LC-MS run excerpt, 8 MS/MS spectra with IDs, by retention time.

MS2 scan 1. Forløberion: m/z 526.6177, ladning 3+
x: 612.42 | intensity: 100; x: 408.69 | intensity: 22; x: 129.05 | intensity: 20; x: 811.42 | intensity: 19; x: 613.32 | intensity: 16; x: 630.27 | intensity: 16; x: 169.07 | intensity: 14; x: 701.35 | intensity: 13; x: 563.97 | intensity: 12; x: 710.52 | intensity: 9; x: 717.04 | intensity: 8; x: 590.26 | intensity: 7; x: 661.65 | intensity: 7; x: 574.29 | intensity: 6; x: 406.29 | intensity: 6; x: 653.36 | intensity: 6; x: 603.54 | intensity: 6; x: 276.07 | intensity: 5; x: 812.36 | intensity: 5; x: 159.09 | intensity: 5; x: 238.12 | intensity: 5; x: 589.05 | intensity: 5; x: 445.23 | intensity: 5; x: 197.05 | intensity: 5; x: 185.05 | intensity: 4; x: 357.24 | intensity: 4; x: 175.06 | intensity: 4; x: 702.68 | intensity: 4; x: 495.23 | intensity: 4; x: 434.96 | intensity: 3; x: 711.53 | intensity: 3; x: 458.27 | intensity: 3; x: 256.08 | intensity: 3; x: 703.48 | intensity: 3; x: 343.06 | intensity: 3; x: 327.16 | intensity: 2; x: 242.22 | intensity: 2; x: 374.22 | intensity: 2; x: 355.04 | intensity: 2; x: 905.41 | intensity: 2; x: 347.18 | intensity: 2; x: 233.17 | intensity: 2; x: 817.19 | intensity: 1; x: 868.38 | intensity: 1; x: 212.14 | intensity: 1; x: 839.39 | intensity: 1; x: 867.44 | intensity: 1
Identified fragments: {"y1 +R": 175.06, "y8++": 458.27, "y11++ +GPG": 563.97, "y12++ +P": 612.42, "y12+++": 408.69, "y14++ +PV": 710.52, "b2 +AS": 159.09, "b3 +P": 256.08, "b3++": 129.05, "b4 +V": 355.04, "y14-H2O++": 701.35, "b3-H2O": 238.12}
Match: ASPVPGPGTPTRTPSR
Reliability: strong

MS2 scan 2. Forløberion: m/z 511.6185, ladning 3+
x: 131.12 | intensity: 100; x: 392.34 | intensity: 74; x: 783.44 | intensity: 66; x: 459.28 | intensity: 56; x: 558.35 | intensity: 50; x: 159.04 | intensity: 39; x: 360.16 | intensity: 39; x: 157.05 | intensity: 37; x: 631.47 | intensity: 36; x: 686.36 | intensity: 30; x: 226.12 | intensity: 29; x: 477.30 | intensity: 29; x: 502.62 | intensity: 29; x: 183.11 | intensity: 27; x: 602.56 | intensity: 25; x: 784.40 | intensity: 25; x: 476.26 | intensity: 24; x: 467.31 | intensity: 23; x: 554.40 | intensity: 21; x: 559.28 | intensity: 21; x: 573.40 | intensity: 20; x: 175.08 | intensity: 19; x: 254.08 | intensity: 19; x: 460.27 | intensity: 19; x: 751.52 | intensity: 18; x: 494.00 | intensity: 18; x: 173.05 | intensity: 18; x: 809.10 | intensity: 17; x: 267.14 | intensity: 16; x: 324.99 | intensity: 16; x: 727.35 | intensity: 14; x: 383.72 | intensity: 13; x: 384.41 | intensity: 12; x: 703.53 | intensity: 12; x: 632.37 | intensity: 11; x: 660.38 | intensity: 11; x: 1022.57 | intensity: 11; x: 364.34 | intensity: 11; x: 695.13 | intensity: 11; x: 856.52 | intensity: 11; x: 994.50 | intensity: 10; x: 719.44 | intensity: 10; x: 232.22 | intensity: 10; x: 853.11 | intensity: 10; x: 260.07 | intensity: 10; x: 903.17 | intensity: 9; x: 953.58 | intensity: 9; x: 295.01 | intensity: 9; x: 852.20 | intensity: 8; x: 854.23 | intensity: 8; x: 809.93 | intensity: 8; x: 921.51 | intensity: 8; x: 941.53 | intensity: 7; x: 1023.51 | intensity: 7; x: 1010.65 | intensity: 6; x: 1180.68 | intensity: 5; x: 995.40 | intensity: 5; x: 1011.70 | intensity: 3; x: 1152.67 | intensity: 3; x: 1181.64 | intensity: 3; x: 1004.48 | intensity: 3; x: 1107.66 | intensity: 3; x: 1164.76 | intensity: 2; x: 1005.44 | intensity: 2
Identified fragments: {"y7": 660.38, "y9 +PV": 856.52, "y10 +P": 953.58, "y10++": 477.30, "y11 +G": 1010.65, "y12 +P": 1107.66, "y12++": 554.40, "y13 +G": 1164.76, "y14++ +P": 631.47, "b2-H2O": 183.11, "a2": 173.05, "b3-H2O or y8+++": 254.08, "y11 13C": 1011.70}
Match: VTAPGPGPPVAAGGKEK
Reliability: strong

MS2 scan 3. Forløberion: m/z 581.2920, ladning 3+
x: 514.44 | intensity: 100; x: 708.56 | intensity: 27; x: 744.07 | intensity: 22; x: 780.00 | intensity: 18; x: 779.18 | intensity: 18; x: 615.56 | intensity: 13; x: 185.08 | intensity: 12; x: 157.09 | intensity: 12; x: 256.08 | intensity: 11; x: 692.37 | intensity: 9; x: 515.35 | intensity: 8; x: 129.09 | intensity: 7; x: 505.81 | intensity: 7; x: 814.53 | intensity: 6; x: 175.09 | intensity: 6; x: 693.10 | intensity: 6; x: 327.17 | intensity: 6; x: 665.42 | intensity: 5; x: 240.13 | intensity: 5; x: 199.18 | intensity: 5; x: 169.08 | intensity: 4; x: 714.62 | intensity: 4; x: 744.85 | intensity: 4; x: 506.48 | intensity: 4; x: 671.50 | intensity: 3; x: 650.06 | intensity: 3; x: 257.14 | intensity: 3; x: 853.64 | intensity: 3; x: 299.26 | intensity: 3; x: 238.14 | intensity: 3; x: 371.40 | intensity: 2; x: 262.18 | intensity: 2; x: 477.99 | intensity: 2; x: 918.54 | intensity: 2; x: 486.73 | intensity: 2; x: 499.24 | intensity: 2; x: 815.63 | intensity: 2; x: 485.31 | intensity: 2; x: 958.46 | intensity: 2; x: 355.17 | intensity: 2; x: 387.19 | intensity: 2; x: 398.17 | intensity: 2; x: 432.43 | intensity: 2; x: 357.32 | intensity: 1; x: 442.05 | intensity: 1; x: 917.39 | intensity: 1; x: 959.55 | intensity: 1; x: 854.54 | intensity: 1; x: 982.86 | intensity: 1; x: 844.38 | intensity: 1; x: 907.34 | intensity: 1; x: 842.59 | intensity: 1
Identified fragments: {"y1 +R": 175.09, "y10++": 514.44, "y12++ +SD": 615.56, "y13++ +W": 708.56, "y14++ +A": 744.07, "y15++ +A": 779.18, "b2 +SP": 185.08, "b3 +A": 256.08, "b4 +A": 327.17, "b3-H2O": 238.14, "a2 or y1-H2O": 157.09}
Match: SPAAWSDPGSRVPSATR
Reliability: strong

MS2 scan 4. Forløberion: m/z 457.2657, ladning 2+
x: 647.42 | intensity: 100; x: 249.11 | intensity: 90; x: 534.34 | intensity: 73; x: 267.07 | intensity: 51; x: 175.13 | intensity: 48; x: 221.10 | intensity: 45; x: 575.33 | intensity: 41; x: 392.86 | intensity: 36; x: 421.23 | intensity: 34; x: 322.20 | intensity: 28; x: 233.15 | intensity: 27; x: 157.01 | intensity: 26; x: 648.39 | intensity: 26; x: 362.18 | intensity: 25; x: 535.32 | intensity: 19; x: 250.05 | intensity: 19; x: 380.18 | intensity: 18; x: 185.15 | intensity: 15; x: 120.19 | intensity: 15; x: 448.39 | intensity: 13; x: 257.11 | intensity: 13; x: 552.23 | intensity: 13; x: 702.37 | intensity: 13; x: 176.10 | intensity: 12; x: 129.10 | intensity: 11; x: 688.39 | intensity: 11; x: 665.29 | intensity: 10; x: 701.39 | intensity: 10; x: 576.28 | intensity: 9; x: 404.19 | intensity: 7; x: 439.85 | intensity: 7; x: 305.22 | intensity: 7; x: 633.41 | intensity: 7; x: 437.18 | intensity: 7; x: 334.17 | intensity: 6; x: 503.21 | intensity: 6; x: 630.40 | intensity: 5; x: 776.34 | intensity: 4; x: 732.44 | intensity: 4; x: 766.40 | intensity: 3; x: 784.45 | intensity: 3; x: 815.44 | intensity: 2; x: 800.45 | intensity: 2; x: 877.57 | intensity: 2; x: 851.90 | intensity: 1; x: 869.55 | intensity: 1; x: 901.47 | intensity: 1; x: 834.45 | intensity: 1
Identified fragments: {"y1 +R": 175.13, "y3 +FV": 421.23, "y4 +L": 534.34, "y5 +L": 647.42, "y6 +H": 784.45, "y6++": 392.86, "b2 +EH": 267.07, "b3 +L": 380.18, "y1-H2O": 157.01, "y2-NH3": 257.11, "y3-NH3": 404.19, "y5-NH3": 630.40, "y6-H2O": 766.40, "b2-H2O": 249.11, "b3-H2O": 362.18, "parent-H2O++": 448.39, "F immonium": 120.19, "y4 13C": 535.32, "y5 13C": 648.39}
Match: EHLLFVR
Reliability: very strong

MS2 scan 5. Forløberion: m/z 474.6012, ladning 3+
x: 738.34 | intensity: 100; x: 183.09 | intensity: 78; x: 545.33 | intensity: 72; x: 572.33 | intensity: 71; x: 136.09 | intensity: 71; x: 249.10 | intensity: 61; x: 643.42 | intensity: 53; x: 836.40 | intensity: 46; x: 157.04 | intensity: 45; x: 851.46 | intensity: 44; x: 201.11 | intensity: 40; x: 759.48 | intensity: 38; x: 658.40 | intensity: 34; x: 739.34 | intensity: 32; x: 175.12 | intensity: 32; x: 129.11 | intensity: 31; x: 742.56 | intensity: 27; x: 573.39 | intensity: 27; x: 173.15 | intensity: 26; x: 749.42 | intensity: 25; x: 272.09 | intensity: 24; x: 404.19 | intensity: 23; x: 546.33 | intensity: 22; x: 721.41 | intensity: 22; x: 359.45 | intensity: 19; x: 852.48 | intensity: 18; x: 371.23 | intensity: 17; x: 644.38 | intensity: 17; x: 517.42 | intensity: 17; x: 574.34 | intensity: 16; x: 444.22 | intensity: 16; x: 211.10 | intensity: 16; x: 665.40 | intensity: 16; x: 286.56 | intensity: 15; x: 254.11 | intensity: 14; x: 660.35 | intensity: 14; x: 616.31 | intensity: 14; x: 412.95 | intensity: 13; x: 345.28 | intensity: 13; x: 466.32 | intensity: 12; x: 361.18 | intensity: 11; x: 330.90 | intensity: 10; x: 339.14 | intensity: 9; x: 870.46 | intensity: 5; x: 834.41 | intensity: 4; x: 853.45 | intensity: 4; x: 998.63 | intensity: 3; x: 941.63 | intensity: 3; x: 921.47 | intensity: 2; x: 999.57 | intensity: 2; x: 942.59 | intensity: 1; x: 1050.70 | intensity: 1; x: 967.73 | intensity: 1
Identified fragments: {"y1 +R": 175.12, "y3 +TK": 404.19, "y5 +PA": 572.33, "y6 +A": 643.42, "y7 +V": 742.56, "y8 +Q": 870.46, "y9 +A": 941.63, "y10 +G": 998.63, "y1-H2O": 157.04, "a2": 249.10, "Y immonium": 136.09, "y6 13C": 644.38, "y9 13C": 942.59, "y10 13C": 999.57}
Match: YIFGAQVAPATKR
Reliability: very strong

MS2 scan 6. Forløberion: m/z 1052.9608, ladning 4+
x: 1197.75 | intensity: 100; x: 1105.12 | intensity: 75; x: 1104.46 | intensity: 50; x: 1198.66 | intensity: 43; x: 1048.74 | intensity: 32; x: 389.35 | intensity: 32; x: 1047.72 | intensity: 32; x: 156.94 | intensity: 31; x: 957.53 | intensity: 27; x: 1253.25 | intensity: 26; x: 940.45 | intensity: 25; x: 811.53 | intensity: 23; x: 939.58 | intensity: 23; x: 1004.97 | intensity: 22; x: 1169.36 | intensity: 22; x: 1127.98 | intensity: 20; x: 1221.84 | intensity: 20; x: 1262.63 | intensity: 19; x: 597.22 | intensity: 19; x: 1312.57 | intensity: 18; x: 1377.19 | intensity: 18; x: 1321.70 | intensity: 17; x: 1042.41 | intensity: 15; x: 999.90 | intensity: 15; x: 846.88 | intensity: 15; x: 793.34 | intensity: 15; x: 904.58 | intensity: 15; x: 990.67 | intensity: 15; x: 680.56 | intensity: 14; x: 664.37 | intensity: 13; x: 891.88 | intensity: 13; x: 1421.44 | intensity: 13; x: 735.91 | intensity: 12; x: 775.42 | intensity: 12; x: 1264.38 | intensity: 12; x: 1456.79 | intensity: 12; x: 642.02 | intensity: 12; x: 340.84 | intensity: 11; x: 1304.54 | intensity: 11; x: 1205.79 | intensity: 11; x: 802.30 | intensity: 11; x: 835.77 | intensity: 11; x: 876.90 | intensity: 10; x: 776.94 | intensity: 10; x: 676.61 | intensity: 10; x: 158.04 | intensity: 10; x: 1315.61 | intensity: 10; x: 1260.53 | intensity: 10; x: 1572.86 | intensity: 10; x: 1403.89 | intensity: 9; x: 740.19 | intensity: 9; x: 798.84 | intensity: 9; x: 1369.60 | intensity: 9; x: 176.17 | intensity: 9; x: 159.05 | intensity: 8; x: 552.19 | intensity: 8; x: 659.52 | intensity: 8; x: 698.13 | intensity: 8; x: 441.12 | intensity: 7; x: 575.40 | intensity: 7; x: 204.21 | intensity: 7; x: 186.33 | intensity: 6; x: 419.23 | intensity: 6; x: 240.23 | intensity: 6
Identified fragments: {"y2 +GK": 204.21, "y4 +GK": 389.35, "y16++": 846.88, "y17++ +D": 904.58, "y19++ +TA": 990.67, "y20++ +N": 1047.72, "y22++ +GG": 1104.46, "y23++ +E": 1169.36, "y24++ +G": 1197.75, "y24+++": 798.84, "y26++ +TE": 1312.57, "y27++ +E": 1377.19, "b5": 597.22, "b7 +TI": 811.53, "b8 +Q": 939.58, "b11++ +QQS": 642.02, "b12 +S": 1369.60, "b13 +S": 1456.79, "y25-H2O++": 1253.25, "a4": 441.12, "parent-H2O++++": 1048.74}
Match: FTGYQTIQQQSSSETEGEGGNTADASSEEEGDRVEDGKGK
Reliability: strong

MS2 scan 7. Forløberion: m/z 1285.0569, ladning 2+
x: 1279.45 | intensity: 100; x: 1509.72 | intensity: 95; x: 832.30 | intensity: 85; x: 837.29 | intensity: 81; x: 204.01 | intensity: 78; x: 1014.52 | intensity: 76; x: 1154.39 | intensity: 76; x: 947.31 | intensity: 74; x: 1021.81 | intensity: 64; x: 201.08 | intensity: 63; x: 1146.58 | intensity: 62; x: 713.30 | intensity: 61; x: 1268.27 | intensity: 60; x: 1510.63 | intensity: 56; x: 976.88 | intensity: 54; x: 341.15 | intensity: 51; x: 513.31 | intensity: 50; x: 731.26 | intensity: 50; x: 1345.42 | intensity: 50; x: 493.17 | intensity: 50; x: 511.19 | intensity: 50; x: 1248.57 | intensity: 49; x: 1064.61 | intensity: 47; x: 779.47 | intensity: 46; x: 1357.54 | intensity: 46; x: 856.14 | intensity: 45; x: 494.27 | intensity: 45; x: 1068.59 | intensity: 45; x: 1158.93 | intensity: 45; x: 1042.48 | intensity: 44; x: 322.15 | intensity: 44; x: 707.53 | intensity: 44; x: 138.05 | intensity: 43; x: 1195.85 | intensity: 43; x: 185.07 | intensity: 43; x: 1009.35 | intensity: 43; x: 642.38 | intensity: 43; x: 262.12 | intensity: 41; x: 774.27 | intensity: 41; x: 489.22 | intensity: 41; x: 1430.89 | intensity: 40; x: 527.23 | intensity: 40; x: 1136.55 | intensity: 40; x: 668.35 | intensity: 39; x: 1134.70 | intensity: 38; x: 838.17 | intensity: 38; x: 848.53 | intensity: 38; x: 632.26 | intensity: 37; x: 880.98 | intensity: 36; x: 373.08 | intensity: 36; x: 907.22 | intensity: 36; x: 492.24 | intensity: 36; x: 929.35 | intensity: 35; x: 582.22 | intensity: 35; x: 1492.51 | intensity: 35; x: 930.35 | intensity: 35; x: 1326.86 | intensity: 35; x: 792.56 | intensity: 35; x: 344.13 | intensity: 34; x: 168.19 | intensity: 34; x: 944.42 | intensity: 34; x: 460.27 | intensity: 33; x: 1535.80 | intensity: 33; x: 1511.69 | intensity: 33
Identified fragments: {"y2 +NE": 262.12, "b2 +SL": 201.08, "b4 +GD": 373.08, "b8": 731.26, "b9 +T": 832.30, "b10 +D": 947.31, "b8-H2O": 713.30, "b10-H2O": 929.35}
Match: SLGDSSLATDLPSAKDDFEEDNNE
Reliability: strong

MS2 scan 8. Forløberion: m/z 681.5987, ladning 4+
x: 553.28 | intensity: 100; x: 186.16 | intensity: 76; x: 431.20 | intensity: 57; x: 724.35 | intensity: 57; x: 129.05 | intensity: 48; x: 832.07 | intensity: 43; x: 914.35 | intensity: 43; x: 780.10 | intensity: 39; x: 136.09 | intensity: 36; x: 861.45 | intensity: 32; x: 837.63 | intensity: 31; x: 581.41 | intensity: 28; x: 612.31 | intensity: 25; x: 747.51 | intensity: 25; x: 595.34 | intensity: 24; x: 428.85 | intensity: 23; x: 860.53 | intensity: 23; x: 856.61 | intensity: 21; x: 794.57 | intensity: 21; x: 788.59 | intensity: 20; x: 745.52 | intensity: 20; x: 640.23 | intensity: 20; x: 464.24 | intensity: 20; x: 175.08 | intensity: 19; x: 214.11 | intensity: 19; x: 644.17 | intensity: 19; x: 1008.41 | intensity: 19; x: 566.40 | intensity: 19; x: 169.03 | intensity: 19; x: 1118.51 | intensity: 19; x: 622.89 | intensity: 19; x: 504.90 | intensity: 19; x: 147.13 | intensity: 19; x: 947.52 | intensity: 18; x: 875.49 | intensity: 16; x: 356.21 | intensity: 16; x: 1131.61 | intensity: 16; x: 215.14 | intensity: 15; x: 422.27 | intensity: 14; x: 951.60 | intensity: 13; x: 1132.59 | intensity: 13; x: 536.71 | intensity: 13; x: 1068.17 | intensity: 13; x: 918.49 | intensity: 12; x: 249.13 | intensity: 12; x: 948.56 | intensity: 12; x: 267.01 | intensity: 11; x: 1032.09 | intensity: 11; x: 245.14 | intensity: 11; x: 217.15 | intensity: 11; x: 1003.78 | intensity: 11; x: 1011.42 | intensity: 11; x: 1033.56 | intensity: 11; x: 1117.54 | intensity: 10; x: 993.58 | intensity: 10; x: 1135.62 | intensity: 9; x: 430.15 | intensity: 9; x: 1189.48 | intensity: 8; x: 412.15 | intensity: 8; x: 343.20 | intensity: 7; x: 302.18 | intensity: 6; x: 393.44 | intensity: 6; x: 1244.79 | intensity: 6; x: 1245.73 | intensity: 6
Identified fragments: {"y1 +K": 147.13, "y3 +FK": 422.27, "y4 +M": 553.28, "y7 +DHL": 918.49, "y9 +VN": 1131.61, "y9++": 566.40, "y10 +I": 1244.79, "y10++": 622.89, "y15++": 947.52, "y16++ +K": 1011.42, "y19+++ +EET": 794.57, "b2 +NV": 214.11, "b3 +E": 343.20, "b8": 993.58, "b18+++": 724.35, "y1-H2O": 129.05, "y6-H2O++": 393.44, "a2": 186.16, "y20+++ or b14-H2O++": 837.63, "Y immonium": 136.09, "y9 13C": 1132.59, "y10 13C": 1245.73}
Match: NVEEETKYIELMIVNDHLMFKK
Reliability: very strong

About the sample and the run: The specimen is from Mus musculus. The study seeks binding partners of the synaptic protein CTNND2 (delta-catenin) in developing synapses. Synaptic membrane fractions from postnatal day 15 mouse brains were immunoprecipitated with an anti-CTNND2 antibody or control rabbit IgG, and the bound proteins were identified by LC-MS/MS. Recorded for this sample: strain: Swiss; material: brain synaptic membrane fraction; time: postnatal day 15. Enzymatic digestion was performed using trypsin. Run on Orbitrap Fusion, fragmented with HCD. Fragment tolerance: 0.5 m/z.